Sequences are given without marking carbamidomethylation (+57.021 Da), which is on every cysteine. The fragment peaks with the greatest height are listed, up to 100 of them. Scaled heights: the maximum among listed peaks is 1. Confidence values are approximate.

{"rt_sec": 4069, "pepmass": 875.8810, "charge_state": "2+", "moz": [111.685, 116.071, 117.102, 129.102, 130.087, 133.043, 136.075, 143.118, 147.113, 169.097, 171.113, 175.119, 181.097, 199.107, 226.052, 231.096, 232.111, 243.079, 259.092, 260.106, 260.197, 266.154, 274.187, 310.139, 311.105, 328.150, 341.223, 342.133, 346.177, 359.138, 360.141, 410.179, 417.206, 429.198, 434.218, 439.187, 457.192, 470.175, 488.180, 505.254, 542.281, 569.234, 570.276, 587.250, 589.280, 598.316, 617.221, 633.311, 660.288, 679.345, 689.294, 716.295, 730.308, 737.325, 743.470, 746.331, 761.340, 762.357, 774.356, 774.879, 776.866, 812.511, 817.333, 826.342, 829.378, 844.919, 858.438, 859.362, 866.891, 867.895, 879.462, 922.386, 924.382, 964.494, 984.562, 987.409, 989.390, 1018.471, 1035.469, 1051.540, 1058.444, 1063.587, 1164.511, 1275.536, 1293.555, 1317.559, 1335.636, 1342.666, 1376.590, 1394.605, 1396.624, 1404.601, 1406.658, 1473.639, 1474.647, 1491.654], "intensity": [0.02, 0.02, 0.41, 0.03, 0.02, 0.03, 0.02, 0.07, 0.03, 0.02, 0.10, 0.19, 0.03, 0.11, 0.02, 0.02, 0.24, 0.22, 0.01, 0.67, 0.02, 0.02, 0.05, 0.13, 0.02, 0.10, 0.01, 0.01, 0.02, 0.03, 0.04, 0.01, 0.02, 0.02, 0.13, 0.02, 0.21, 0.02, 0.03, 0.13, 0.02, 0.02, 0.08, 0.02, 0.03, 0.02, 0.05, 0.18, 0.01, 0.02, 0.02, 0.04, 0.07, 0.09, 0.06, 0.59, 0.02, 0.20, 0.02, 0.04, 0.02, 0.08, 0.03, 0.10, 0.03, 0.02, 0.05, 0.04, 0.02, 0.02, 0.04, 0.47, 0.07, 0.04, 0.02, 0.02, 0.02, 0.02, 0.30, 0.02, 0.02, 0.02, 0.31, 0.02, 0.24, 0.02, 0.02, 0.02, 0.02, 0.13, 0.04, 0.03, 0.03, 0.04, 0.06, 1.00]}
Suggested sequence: VCPTEELCEQACVR (99%)
PTMs: only the fixed ones; Elemental formula: C69H115N21O26S3; Monoisotopic mass: 1749.7484 Da; Intensity explained: 76%; Cleavages seen: 13 of 13; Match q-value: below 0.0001; Precursor neutral mass: 1749.747 Da
Fragment ions:
1491.654 y12
260.106 b2
746.331 y12²⁺
922.386 y7
1164.511 y9
1035.469 y8
232.111 a2
1293.555 y10
457.192 int PTEE
762.357 y6
175.119 y1
633.311 y5
1394.605 y11
505.254 y4
434.218 y3
310.139 int PTE-H2O
199.107 int PT
826.342 y13²⁺
171.113 int PT-CO
328.150 int PTE
737.325 y12-H2O²⁺
570.276 int PTEEL
730.308 int PTEELC
1474.647 y12-H2O+i
274.187 y2
1473.639 y12-H2O
360.141 int TEE
716.295 b6
181.097 int PT-H2O
133.043 imm C(cam)
359.138 int CPT
817.333 y13-H2O²⁺
829.378 b7
488.180 int CPTE
587.250 b5
231.096 int TE
1275.536 y10-H2O
569.234 b5-H2O
1376.590 y11-H2O
689.294 y11-NH3²⁺
259.092 int EE

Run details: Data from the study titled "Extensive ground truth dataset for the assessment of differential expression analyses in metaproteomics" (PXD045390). Enzyme: trypsin. The instrument in this experiment was Orbitrap Exploris 480; ions were fragmented by HCD.